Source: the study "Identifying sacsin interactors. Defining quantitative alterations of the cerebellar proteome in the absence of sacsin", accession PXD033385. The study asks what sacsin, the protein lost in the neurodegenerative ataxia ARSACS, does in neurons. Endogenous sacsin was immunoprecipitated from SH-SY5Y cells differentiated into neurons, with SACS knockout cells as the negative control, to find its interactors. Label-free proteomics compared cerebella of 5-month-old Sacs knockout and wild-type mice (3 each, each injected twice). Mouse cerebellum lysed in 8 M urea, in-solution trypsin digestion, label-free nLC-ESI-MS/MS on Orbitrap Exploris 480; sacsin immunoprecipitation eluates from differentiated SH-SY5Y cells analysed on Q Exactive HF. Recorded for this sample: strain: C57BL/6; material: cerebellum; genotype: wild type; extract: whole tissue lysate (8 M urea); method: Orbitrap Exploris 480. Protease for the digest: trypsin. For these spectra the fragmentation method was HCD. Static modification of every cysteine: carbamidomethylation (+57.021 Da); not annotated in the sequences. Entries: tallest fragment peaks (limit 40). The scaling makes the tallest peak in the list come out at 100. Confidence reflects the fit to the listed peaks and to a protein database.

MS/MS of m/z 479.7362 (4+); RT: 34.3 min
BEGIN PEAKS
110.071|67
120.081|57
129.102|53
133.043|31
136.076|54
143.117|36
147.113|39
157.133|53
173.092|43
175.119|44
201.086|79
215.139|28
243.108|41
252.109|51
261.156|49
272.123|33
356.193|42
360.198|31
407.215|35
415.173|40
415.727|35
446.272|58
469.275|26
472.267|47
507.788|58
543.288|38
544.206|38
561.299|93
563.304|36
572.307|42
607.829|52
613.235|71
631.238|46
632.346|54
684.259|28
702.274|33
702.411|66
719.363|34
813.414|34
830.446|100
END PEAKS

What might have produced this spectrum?
HNYESAAEAIQAVRDNK
Confidence: 0.99

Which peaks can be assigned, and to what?
830.446,y7
201.086,internal AE
613.235,b5-H2O
110.071,immonium H
507.788,y9^2
136.076,immonium Y
129.102,y1-H2O
607.829,y11^2
252.109,b2
261.156,y2
472.267,y8^2
631.238,b5
173.092,internal AE-CO
572.307,y10^2
415.173,b3
147.113,y1
544.206,b4
563.304,y10-H2O^2
407.215,y7-NH3^2
415.727,y7^2
813.414,y7-NH3
272.123,internal AAE
702.274,b6

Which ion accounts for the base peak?
That peak, m/z 830.446, is y7: the last 7 residues (QAVRDNK), charge 1+.

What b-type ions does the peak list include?
b2, b3, b4, b5 and b6.

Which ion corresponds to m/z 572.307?
Peak at m/z 572.307, assigned y10^2: the last 10 residues (EAIQAVRDNK), charge 2+.